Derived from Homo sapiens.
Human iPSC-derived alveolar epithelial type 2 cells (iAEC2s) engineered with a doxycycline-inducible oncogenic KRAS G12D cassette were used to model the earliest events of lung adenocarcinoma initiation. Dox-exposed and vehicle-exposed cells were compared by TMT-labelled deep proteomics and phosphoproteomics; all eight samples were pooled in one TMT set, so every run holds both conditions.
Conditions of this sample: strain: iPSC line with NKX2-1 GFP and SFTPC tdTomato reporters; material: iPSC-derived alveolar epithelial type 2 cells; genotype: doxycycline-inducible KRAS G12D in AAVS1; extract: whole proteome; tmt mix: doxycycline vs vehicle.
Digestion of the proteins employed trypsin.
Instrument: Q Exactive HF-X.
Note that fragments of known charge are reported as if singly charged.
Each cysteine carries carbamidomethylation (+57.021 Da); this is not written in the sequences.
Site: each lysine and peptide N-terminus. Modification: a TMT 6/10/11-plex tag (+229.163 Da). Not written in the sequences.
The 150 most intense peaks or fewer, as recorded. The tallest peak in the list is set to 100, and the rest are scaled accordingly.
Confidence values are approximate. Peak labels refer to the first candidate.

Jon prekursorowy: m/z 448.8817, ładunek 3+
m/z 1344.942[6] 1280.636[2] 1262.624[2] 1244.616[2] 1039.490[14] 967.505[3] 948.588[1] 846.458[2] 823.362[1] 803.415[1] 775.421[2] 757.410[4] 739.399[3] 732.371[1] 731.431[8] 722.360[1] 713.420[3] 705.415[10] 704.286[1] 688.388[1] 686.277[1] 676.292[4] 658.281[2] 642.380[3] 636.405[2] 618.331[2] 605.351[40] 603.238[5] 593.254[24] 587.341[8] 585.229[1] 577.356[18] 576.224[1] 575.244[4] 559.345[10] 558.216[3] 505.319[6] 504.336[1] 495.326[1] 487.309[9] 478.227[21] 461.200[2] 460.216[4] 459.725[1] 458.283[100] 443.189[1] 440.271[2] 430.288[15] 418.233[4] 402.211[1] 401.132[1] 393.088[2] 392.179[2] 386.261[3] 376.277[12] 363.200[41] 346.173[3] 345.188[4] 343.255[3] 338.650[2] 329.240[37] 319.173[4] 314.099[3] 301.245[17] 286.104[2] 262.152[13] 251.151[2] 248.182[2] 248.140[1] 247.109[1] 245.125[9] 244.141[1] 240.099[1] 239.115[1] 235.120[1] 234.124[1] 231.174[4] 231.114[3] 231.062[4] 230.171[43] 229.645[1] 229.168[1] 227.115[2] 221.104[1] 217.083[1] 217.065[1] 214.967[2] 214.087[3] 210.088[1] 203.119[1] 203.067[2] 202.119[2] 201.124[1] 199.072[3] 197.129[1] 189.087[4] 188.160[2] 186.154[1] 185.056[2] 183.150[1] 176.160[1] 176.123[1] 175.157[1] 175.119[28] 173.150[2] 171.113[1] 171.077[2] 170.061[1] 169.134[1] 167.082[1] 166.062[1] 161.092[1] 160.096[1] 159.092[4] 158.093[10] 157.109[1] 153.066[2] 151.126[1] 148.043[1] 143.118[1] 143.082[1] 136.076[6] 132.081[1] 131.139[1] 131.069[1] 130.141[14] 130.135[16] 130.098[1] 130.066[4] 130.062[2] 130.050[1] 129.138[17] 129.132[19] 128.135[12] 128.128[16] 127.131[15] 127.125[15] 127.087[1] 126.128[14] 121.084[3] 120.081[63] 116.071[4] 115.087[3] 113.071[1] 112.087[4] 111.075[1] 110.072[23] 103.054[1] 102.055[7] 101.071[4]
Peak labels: 175.119 y1 +R, 262.152 y2 +S, 363.200 y3 +T, 478.227 y4 +D, 593.254 y5 +D, 329.240 b1 +V, 458.283 b2 +E, 605.351 b3 +F, 157.109 y1-H2O, 158.093 y1-NH3, 244.141 y2-H2O, 245.125 y2-NH3, 345.188 y3-H2O, 346.173 y3-NH3, 460.216 y4-H2O, 461.200 y4-NH3, 575.244 y5-H2O, 576.224 y5-NH3, 676.292 y6-CH4SO, 823.362 y7-CH4SO, 440.271 b2-H2O, 587.341 b3-H2O, 688.388 b4-CH4SO, 803.415 b5-CH4SO, 301.245 a1, 430.288 a2, 577.356 a3, 161.092 TS-CO internal, 171.077 TS-H2O internal, 189.087 TS internal, 199.072 DT-H2O internal, 203.067 DD-CO internal, 217.083 DT internal, 231.062 DD internal, 102.055 E immonium, 112.087 R-NH3 immonium, 120.081 F immonium, 230.171 tag ion, 126.128 tag reporter, 127.125 tag reporter, 127.131 tag reporter, 128.128 tag reporter, 128.135 tag reporter, 129.132 tag reporter, 129.138 tag reporter, 130.135 tag reporter, 130.141 tag reporter, 131.139 tag reporter, 121.084 F immonium isotope, 176.123 y1 isotope, 231.174 tag ion isotope
Candidates:
  VEFM[Oxidation]DDTSR 99%
PTMs: oxidation on M4
Mass error: +0.2 ppm
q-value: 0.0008
Protein match: Small ribosomal subunit protein eS28 (RPS28, P62857)
Location: 32-40
Neutral mass: 1343.623 Da